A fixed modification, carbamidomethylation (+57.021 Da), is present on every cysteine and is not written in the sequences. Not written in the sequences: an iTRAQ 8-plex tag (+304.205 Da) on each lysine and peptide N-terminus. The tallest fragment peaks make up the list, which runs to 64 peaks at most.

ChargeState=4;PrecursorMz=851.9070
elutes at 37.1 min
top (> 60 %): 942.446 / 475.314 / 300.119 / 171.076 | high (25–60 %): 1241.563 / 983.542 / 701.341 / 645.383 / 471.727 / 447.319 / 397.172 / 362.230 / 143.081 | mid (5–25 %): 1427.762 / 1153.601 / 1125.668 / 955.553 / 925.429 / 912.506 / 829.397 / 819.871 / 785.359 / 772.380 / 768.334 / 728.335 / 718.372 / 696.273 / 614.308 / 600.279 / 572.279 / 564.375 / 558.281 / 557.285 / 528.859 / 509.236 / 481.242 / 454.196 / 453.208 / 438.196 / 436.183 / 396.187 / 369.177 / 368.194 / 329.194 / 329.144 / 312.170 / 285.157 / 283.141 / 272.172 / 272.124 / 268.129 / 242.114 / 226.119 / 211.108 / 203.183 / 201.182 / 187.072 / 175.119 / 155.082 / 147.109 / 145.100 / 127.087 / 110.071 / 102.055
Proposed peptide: GLP[+15.9949]GPP[+15.9949]GAP[+15.9949]GPQGFQGPP[+15.9949]GEP[+15.9949]GEP[+15.9949]GASGPMGPR
Estimated confidence: medium
Competing matches: GLP[+15.9949]GP[+15.9949]PGAP[+15.9949]GPQGFQGPP[+15.9949]GEP[+15.9949]GEP[+15.9949]GASGPMGPR [very low]
The doubt is over which residue is modified.
Measured neutral mass: 3403.599 Da
Marked peaks (top candidate): Imm-E (102.055) | int(GP-CO) (127.087) | int(P[+15.9949]G-CO) (143.081) | int(GP) (155.082) | int(P[+15.9949]G) (171.076) | y1 (175.119) | int(GE) (187.072) | int(PP[+15.9949]) (211.108) | int(PQ) (226.119) | int(P[+15.9949]GA) (242.114) | int(P[+15.9949]GP) (268.129) | y2 (272.172) | int(GPQ) (283.141) | int(P[+15.9949]GE) (300.119) | y3-NH3 (312.170) | int(P[+15.9949]GAS) (329.144) | y3 (329.194) | b1 (362.230) | int(P[+15.9949]GPQ) (396.187) | int(PP[+15.9949]GE) (397.172) | int(P[+15.9949]GPP[+15.9949]G) (438.196) | a2 (447.319) | int(P[+15.9949]GPQG) (453.208) | y10++ (471.727) | b2 (475.314) | int(P[+15.9949]GPP[+15.9949]GA) (509.236) | y5 (557.285) | int(P[+15.9949]GPQGF) (600.279) | y6 (614.308) | b4 (645.383) | y7 (701.341) | y8 (772.380) | y9 (829.397) | b7 (912.506) | y10-NH3 (925.429) | y10 (942.446) | a8 (955.553) | b8 (983.542) | b10 (1153.601) | y13 (1241.563)

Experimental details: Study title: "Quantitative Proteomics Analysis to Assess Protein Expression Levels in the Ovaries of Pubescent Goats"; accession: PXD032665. The sample was prepared from Capra hircus. Recorded for this sample: strain: Anhui white goat; material: ovary; itraq mix: prepubertal and pubertal ovaries. Protein digestion was performed with trypsin. Measured on Q Exactive HF.